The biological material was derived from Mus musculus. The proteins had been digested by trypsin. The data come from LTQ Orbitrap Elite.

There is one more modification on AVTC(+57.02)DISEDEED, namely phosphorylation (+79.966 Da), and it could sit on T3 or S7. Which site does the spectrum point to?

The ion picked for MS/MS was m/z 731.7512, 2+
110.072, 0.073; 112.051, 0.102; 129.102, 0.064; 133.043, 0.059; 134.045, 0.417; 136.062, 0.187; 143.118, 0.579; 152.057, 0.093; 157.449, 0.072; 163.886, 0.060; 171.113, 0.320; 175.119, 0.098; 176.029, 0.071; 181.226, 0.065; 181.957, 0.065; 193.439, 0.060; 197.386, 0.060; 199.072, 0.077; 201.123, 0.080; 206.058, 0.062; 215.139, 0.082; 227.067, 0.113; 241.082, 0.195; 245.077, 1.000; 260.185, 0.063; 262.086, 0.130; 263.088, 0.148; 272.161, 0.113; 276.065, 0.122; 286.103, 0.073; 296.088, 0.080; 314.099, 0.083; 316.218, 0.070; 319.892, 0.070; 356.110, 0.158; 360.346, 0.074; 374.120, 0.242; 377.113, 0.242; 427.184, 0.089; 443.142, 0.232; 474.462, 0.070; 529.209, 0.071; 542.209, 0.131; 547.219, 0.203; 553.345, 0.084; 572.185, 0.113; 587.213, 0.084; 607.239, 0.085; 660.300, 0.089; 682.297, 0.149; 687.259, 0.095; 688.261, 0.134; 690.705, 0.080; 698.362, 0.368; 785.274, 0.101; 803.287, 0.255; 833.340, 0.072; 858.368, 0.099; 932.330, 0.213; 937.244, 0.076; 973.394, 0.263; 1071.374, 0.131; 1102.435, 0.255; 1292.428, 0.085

Modified at S7: AVTC(+57.02)DIS(+79.97)EDEED. For b3 at 272.161, b5 at 547.219 and b6 at 660.300, S7 gives a match and placement on T3 gives none.

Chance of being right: 0.99
Peak assignments:
134.045 → y1
263.088 → y2
171.113 → b2
272.161 → b3
547.219 → b5
660.300 → b6
1071.374 → b9
245.077 → y2-H2O
374.120 → y3-H2O
529.209 → b5-H2O
858.368 → b8-H3PO4
973.394 → b9-H3PO4
1102.435 → b10-H3PO4
143.118 → a2
201.123 → internal-VT
262.086 → internal-TC(+57.02)
276.065 → internal-C(+57.02)D
377.113 → internal-TC(+57.02)D
133.043 → Imm-C(cam)